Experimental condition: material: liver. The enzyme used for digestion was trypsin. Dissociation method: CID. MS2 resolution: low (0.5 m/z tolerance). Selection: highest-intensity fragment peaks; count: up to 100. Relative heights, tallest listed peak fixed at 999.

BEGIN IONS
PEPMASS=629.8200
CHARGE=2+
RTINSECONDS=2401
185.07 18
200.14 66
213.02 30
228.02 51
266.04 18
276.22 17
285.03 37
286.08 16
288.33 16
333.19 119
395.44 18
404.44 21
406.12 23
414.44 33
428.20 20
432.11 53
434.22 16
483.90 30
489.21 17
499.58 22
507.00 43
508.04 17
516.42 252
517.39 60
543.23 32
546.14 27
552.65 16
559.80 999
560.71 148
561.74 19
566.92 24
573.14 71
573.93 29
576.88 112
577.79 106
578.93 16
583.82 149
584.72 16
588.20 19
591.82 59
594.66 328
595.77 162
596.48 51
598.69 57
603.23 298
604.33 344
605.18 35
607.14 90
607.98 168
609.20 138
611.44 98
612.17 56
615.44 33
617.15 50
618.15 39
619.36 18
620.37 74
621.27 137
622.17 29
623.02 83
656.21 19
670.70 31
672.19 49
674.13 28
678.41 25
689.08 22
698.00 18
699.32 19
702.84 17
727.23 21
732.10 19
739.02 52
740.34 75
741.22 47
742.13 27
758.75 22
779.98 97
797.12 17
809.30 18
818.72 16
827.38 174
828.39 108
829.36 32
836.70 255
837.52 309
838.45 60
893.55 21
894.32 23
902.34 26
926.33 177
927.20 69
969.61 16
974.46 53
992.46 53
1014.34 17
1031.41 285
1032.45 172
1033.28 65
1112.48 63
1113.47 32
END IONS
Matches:
- (cam)-GIGFSHGNVWK, 0.80
Peak labels: y2 = 333.19 | y4 = 546.14 | y5 = 603.23 | y6 = 740.34 | y7 = 827.38 | y8 = 974.46 | y9 = 1031.41 | y9++ = 516.42 | b2 = 228.02 | b3 = 285.03 | b6 = 656.21 | b9 = 926.33 | b10 = 1112.48 | a2 = 200.14 | y7 iso1 = 828.39 | b9 iso1 = 927.20 | y9 iso1 = 1032.45 | b10 iso1 = 1113.47